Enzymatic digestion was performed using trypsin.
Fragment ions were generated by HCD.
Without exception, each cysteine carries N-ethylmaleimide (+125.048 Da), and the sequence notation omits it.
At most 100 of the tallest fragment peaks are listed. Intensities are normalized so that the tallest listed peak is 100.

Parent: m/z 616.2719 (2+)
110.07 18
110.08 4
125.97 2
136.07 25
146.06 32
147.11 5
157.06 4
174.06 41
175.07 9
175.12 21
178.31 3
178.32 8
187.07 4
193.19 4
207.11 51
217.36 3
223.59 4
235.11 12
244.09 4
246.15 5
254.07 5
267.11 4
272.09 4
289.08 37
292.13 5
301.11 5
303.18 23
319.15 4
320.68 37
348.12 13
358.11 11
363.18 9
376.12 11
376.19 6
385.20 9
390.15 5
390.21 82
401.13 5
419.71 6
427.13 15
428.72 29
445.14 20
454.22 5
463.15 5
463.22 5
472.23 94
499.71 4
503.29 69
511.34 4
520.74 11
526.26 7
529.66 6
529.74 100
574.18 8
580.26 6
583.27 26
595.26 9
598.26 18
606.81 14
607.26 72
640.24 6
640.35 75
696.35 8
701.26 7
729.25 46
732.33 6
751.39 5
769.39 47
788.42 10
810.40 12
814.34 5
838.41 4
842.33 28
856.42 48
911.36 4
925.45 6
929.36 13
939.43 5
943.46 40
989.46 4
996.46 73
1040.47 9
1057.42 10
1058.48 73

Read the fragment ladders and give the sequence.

Converting the precursor at m/z 616.2719 (2+) to neutral mass gives 1230.529 Da.

y ions read from the C-terminal end; the starting point is water plus a proton (19.018):
y1 175.12: +156.10 = R
y2 246.15: +71.03 = A
y3 303.18: +57.03 = G
y4 390.21: +87.03 = S
y5 503.29: +113.08 = L/I
y6 640.35: +137.06 = H
y7 769.39: +129.04 = E
y8 856.42: +87.03 = S
y9 943.46: +87.04 = S
y10 1058.48: +115.02 = D
From the final y ion to the full peptide (MH+): 173.06 = M with the terminal +42.01

b-ion ladder, read starting at the N-terminus, from a single proton (1.007):
b1 174.06: +173.05 = M with the terminal +42.01
b2 289.08: +115.02 = D
b3 376.12: +87.04 = S
b4 463.15: +87.03 = S
b6 729.25: +266.10 = a gap (could be E + H, in either order)
b7 842.33: +113.08 = L/I
b8 929.36: +87.03 = S
b(n) 1057.42: +128.06 = a gap (could be Q, or A + G, in either order)
What is left from the last b ion to MH+ less water: 156.11 = R

This spectrum was matched to (ac)-MDSSEHLSGAR, which has a computed mass of 1230.530 Da. Telling L from I takes more than these masses.

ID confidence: 0.99
Peak labels: 529.74 is y10++ | 472.23 is y9++ | 390.21 is y4 | 640.35 is y6 | 1058.48 is y10 | 607.26 is p-H2O++ | 503.29 is y5 | 856.42 is y8 | 769.39 is y7 | 729.25 is b6 | 174.06 is b1 | 943.46 is y9 | 289.08 is b2 | 320.68 is y6++ | 146.06 is a1 | 428.72 is y8++ | 842.33 is b7 | 303.18 is y3 | 175.12 is y1 | 445.14 is b4-H2O | 110.07 is H immonium | 929.36 is b8 | 348.12 is a3 | 358.11 is b3-H2O | 376.12 is b3 | 520.74 is y10-H2O++ | 1057.42 is b10 | 1040.47 is y10-H2O | 385.20 is y7++ | 175.07 is internal-SS | 574.18 is b5-H2O | 925.45 is y9-H2O | 419.71 is y8-H2O++ | 376.19 is y7-H2O++ | 463.15 is b4 | 463.22 is y9-H2O++ | 246.15 is y2 | 838.41 is y8-H2O | 267.11 is internal-EH | 157.06 is internal-SS-H2O